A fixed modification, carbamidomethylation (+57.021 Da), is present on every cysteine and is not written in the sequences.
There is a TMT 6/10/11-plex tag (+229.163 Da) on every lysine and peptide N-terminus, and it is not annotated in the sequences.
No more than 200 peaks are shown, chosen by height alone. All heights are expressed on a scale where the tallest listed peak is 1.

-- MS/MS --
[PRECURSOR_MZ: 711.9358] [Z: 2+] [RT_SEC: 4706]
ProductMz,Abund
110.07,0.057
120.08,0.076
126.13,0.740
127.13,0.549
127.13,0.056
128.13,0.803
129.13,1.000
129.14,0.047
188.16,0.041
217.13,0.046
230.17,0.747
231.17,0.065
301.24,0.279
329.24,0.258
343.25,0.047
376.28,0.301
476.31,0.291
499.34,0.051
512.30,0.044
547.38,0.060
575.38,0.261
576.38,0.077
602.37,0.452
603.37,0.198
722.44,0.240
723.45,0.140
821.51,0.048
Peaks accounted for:
m/z 376.28: y1
m/z 602.37: y3
m/z 329.24: b1
m/z 476.31: b2
m/z 575.38: b3
m/z 722.44: b4
m/z 821.51: b5
m/z 301.24: a1
m/z 547.38: a3
m/z 120.08: Imm-F
m/z 230.17: tag ion
m/z 126.13: reporter ion
m/z 127.13: reporter ion
m/z 127.13: reporter ion
m/z 128.13: reporter ion
m/z 129.13: reporter ion
m/z 129.14: reporter ion
m/z 231.17: tag ion iso1
m/z 576.38: b3 iso1
m/z 603.37: y3 iso1
m/z 723.45: b4 iso1
Assignment: VFVFVPEK
Confidence: 0.99
Elemental formula: C65[13C]8H113N11[15N]2O15
Share of listed intensity explained: 96%
Protein's organism: Danio rerio
Residues whose order the peaks leave open: P6-E7

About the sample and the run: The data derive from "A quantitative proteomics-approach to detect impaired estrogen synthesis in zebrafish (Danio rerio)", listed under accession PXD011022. Sample from Danio rerio. For digestion, trypsin was used. Acquisition instrument: Q Exactive.